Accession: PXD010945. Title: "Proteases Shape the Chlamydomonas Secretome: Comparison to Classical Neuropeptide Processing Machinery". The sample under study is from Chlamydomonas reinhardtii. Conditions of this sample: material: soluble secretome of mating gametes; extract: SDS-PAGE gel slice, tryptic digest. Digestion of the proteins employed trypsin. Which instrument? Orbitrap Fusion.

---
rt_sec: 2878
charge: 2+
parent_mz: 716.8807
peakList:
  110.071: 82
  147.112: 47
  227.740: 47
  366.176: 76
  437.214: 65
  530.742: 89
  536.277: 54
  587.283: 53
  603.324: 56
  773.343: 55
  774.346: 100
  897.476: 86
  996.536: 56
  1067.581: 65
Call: LDHAVGNTHDLIK
ID confidence: firm
Modifications: none; Chemical formula: C62H101N19O20; Calculated mass: 1431.7470 Da; Intensity explained: 72%; Organism: Chlamydomonas reinhardtii
Assigned peaks:
530.742  b10^2+
897.476  y8
110.071  imm(H)
366.176  b3
1067.581  y10
437.214  b4
996.536  y9
536.277  b5
587.283  b11^2+
147.112  y1